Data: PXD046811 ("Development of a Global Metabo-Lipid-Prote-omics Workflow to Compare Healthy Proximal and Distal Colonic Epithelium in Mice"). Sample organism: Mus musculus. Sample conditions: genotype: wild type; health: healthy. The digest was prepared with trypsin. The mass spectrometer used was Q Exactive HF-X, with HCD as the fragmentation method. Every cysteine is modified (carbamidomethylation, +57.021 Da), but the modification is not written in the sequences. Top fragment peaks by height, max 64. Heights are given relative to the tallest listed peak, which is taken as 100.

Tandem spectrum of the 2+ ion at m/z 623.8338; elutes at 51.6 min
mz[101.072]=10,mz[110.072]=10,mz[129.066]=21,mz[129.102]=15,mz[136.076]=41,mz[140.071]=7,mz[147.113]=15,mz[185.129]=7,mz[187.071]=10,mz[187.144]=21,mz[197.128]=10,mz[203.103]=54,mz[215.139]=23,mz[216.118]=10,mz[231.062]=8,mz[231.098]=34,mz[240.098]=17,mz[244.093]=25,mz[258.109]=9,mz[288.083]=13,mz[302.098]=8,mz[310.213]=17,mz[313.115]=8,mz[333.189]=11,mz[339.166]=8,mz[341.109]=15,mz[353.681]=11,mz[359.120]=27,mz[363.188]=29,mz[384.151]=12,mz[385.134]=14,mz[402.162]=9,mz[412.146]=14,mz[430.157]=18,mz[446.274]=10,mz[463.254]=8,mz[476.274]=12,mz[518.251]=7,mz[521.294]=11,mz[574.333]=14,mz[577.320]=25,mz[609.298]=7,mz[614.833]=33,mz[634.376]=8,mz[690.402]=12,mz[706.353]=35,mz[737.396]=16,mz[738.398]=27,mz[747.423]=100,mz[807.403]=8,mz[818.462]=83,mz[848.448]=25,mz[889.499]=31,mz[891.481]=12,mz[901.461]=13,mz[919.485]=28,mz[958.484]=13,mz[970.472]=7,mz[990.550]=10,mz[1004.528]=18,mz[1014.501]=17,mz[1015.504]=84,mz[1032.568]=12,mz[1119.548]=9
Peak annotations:
- y1+ +K, 147.113
- y5+, 521.294
- y6+ +L, 634.376
- y8+ +EQ, 891.481
- y9+ +V, 990.550
- y1-H2O+, 129.102
- b2-NH3+, 240.098
- b3-NH3+, 339.166
- a1+, 101.072
- precursor-H2O++, 614.833
Likeliest peptide: QQVEQLSSSLK
Est. probability: 90%
Mods: none | Elemental formula: C52H91N15O20 | Monoisotopic mass: 1245.6565 Da | Intensity explained: 11% | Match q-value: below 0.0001 | Protein: Nuclear mitotic apparatus protein 1 (Numa1, E9Q7G0) | Taxon: Mus musculus | Residues the ladder does not order: E4-Q5, S7-L10
Probable second peptide in the scan: TEGGYYQITGR/2 at m/z 622.80, with b2+ 231.098, y3+ 333.189, y4+ 446.274, y5+ 574.333, y6+ 737.396, y9+ 1014.501